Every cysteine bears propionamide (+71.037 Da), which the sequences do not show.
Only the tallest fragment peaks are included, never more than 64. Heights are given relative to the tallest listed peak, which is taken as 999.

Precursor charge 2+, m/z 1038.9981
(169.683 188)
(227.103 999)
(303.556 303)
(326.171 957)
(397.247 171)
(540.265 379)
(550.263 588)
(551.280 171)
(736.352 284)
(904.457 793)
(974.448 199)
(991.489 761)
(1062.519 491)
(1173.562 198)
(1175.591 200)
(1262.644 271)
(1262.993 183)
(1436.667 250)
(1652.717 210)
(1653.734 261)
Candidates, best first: {"PEVVDTCSLASPASVCQTK": 0.99}
Modified residues: only the fixed ones
Chemical formula: C86H145N23O32S2
Explained intensity: 81%
Backbone bonds with an ion: 11 of 18
Fragment ions:
m/z 227.103: b(2)+
m/z 326.171: b(3)+
m/z 540.265: b(5)+
m/z 550.263: y(4)+
m/z 736.352: y(6)+
m/z 904.457: y(8)+
m/z 974.448: y(9)-NH3+
m/z 991.489: y(9)+
m/z 1062.519: y(10)+
m/z 1173.562: b(11)+
m/z 1175.591: y(11)+
m/z 1262.644: y(12)+
m/z 1436.667: y(13)+

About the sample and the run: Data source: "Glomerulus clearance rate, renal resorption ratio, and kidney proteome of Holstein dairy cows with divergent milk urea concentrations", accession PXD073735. The sample originates from Bos taurus. Sample details: strain: German Holstein; material: kidney cortex and medulla; medium: total mixed ration, 15% crude protein. Proteolysis: trypsin. Instrument for these spectra: Q Exactive HF.